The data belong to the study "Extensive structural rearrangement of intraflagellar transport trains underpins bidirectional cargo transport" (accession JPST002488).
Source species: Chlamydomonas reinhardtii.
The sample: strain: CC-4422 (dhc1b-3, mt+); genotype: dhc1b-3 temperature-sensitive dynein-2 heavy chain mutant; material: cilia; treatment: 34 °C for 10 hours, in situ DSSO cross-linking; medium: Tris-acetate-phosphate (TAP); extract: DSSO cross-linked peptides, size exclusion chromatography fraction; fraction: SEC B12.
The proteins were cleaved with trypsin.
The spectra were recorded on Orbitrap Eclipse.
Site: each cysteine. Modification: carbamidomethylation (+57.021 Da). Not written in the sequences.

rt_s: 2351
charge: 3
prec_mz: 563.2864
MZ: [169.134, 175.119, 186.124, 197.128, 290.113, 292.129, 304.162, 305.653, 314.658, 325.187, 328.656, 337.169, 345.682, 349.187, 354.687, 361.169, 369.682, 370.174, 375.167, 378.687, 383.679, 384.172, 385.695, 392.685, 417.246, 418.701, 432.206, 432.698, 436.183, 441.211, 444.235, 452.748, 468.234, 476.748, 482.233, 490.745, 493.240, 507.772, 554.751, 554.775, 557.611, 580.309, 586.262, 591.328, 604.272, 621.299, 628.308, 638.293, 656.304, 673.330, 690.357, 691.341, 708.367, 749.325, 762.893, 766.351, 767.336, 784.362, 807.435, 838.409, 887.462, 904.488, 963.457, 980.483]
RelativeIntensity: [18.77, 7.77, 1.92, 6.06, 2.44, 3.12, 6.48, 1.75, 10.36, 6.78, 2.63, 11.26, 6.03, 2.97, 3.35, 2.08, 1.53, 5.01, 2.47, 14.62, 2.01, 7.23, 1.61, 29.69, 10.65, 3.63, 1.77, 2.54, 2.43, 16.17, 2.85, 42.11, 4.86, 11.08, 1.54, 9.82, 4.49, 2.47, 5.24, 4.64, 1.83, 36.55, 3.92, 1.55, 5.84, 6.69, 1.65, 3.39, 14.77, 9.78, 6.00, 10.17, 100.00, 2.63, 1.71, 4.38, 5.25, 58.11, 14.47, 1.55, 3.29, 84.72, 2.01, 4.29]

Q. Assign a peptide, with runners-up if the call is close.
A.
* YGKGSYQPVQYLER: 99%

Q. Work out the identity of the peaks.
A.
int PV-CO 169.13
y1 175.12
int GK 186.12
int PV 197.13
int YQ 292.13
y2 304.16
int QPV 325.19
b6(2+) 328.66
y5-H2O(2+) 345.68
b3 349.19
y5(2+) 354.69
b7-H2O(2+) 383.68
b7-NH3(2+) 384.17
b7(2+) 392.69
y3 417.25
b8-H2O(2+) 432.21
b8-NH3(2+) 432.70
int GSYQ 436.18
b8(2+) 441.21
y7-NH3(2+) 444.24
y7(2+) 452.75
b9-NH3(2+) 482.23
b9(2+) 490.75
b5 493.24
y8-H2O(2+) 507.77
b10(2+) 554.78
p-NH3(3+) 557.61
y4 580.31
a6 628.31
b6-H2O 638.29
b6 656.30
y5-H2O 690.36
y5-NH3 691.34
y5 708.37
y13(2+) 762.89
b7-H2O 766.35
b7-NH3 767.34
b7 784.36
y6 807.44
y7-NH3 887.46
y7 904.49
b9-NH3 963.46
b9 980.48

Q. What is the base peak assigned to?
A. m/z 708.367 is y5: the last 5 residues (QYLER), charge 1+.